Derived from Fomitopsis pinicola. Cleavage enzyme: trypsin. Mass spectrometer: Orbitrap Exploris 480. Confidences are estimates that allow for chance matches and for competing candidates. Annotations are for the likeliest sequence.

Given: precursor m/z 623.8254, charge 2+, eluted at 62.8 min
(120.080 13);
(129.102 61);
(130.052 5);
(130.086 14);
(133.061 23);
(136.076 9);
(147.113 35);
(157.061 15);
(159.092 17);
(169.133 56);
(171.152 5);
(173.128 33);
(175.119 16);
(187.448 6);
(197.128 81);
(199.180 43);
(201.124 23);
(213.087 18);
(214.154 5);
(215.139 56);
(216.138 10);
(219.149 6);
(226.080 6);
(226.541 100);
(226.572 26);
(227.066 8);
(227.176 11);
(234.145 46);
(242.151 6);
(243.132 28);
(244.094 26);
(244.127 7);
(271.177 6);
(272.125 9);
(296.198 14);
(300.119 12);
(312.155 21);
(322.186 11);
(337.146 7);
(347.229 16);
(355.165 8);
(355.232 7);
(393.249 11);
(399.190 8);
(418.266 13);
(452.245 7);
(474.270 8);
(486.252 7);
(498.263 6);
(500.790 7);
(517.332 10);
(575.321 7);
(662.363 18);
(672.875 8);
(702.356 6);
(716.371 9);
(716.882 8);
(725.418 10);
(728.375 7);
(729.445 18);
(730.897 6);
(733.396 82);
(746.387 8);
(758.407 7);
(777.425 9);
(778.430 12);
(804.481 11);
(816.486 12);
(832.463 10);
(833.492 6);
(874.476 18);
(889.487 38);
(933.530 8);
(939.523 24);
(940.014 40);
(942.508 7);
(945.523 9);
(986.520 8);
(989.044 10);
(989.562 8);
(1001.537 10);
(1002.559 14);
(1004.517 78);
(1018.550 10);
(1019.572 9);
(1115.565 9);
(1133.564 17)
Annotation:
175.119: y1
575.321: y4
662.363: y5
733.396: y6
832.463: y7
889.487: y8
1004.517: y9
1133.564: y10
243.132: b2
271.177: y2-NH3
716.371: y6-NH3
986.520: y9-H2O
1115.565: y10-H2O
215.139: a2
272.125: int(DGV)
159.092: imm(W)
Proposed sequence: LEDGVASWTLR
Est. probability: 99%
Formula: C55H87N15O18; Intensity explained: 26%; From protein: alpha-D-xyloside xylohydrolase (FOMPIDRAFT_41842, S8G6T4); Measured neutral mass: 1245.636 Da; Residues the ladder does not order: W8-L10